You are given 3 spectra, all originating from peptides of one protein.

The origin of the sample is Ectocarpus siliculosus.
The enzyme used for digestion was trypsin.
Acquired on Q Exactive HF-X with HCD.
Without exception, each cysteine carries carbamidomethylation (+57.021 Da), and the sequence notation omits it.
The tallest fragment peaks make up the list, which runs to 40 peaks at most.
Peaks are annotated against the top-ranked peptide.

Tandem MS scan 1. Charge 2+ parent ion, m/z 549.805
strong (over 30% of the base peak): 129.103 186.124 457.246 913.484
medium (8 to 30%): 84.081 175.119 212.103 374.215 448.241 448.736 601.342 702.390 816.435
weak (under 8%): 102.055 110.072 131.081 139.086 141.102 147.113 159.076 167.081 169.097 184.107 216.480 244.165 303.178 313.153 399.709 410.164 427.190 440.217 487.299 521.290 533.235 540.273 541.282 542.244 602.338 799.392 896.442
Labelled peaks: {"y1": 175.12, "y2": 303.18, "y3": 374.22, "y4": 487.30, "y5": 601.34, "y6": 702.39, "y7": 816.44, "y8": 913.48, "y8²⁺": 457.25, "y9²⁺": 521.29, "b2": 186.12, "y8-H2O²⁺": 448.24, "y8-NH3²⁺": 448.74, "b2-NH3": 169.10, "int(PN-CO)": 184.11, "int(PN)": 212.10, "int(PNT)": 313.15, "imm K-NH3": 84.08}
Putative peptide: GKPNTNIAQR (99%)

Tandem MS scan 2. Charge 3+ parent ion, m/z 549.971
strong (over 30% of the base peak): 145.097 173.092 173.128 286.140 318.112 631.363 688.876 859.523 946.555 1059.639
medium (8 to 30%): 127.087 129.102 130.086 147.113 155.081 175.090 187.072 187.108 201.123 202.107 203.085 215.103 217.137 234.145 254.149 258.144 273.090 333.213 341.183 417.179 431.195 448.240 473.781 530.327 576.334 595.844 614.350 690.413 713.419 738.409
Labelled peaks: {"y1": 147.11, "y2": 234.15, "y3": 333.21, "y4": 448.24, "y5": 576.33, "y8": 859.52, "y9": 946.56, "y9²⁺": 473.78, "y10": 1059.64, "y10²⁺": 530.33, "y11²⁺": 595.84, "y12²⁺": 631.36, "y13²⁺": 688.88, "y14²⁺": 738.41, "b2": 173.09, "y1-H2O": 129.10, "y1-NH3": 130.09, "b2-H2O": 155.08, "b3-H2O": 254.15, "a2": 145.10, "int(TV-CO)": 173.13, "int(AM-CO)": 175.09, "int(DA)": 187.07, "int(VS)": 187.11, "int(TV)": 201.12, "int(AM)": 203.09, "int(VD)": 215.10, "int(ISG)": 258.14, "int(VDA)": 286.14, "int(DAM)": 318.11, "int(VDAM)": 417.18, "int(DAMI)": 431.20}
Putative peptide: ATVDAMISGLLKDVSK (99%)

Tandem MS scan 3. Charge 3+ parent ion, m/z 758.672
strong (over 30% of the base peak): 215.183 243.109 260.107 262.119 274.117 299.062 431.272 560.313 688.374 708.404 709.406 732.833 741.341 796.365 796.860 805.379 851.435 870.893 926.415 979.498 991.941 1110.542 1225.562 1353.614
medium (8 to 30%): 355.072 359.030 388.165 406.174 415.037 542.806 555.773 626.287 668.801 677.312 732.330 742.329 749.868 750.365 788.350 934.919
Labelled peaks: {"y3": 431.27, "y4": 560.31, "y5": 688.37, "y6": 851.44, "y7": 979.50, "y8": 1110.54, "y8²⁺": 555.77, "y9": 1225.56, "y10": 1353.61, "y10²⁺": 677.31, "y11²⁺": 741.34, "y12²⁺": 805.38, "y13²⁺": 870.89, "y14²⁺": 934.92, "y15²⁺": 991.94, "b4": 406.17, "y10-NH3²⁺": 668.80, "y11-H2O²⁺": 732.33, "y11-NH3²⁺": 732.83, "y12-H2O²⁺": 796.37, "y12-NH3²⁺": 796.86, "y14-NH3²⁺": 926.42, "b3-H2O": 274.12, "b4-H2O": 388.17, "int(NQ)": 243.11, "int(QM)": 260.11, "int(FN)": 262.12}
Putative peptide: GSFNQMQQQDMQYQEQRK (99%)

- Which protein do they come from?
  Uncharacterized protein (Esi_0245_0008, D7FT52).

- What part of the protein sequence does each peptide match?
  GKPNTNIAQR (64-73), GSFNQMQQQDMQYQEQRK (74-91), ATVDAMISGLLKDVSK (126-141).

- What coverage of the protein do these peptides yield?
  They cover 20% of the protein, 44 of its 216 residues.